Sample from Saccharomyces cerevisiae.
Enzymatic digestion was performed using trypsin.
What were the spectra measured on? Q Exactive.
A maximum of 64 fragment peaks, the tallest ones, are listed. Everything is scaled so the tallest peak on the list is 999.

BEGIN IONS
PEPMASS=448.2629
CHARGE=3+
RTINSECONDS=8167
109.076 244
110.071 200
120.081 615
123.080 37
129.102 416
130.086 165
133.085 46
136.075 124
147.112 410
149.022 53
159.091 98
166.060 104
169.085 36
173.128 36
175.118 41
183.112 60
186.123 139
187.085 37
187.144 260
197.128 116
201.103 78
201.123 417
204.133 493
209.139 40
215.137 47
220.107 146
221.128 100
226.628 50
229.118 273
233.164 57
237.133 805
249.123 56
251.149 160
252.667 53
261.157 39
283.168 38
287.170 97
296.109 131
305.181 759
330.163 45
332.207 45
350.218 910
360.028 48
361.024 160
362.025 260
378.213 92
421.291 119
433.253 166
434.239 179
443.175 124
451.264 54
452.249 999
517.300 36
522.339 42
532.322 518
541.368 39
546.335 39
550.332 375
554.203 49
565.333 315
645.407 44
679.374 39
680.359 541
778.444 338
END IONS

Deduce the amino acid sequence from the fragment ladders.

Taking the precursor at m/z 448.2629 with its charge of 3+, we get a neutral mass of 1341.767 Da.

y series, C-terminal end first, starting from the mass of water plus a proton (19.018):
y1 147.112: +128.094 = K
y2 204.133: +57.021 = G
y3 305.181: +101.048 = T
y4 452.249: +147.068 = F
y5 565.333: +113.084 = L/I
y6 680.359: +115.026 = D
Spacing between the final y ion and MH+: 662.42 = a gap (residues unknown)

b ions in order from the N-terminus, measured from a proton (1.007):
b2 237.133: +236.126 = a mass that would fit H + V
b3 350.218: +113.085 = L/I
b5 550.332: +200.114 = a mass that would fit L/I + S, or T + V
b7 778.444: +228.112 = a mass that would fit D + L/I, or E + V, or M + P

From b 550.332, y 680.359 and the neutral mass: 113.09 = L/I

Combined: [236.126]L[200.114]LDLFTGK. These steps give only the mass of each gap. Mass does not tell L from I, so L stands for either.

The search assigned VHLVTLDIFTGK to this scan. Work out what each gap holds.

- VH: calculated 236.127, observed 236.126
- VT: calculated 200.116, observed 200.114
Its calculated mass is 1341.766 Da, and the precursor gives 1341.767.

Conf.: 0.98
Explained peaks:
ion	m/z
immonium H	110.07
immonium F	120.08
y1-H2O	129.10
y1-NH3	130.09
y1	147.11
int. VT-CO	173.13
int. VT-H2O	183.11
y2-H2O	186.12
int. TL-CO	187.14
int. TL-H2O	197.13
int. VT	201.12
y2	204.13
a2	209.14
int. TL	215.14
int. FT-CO	221.13
y4²⁺	226.63
int. LD	229.12
int. IF-CO	233.16
b2	237.13
int. FT	249.12
int. HL	251.15
int. IF	261.16
y5²⁺	283.17
y3-H2O	287.17
y3	305.18
int. TLD	330.16
b3	350.22
y4-H2O	434.24
int. HLVT	451.26
y4	452.25
a5	522.34
b5-H2O	532.32
b5	550.33
y5	565.33
b6-H2O	645.41
y6	680.36
b7	778.44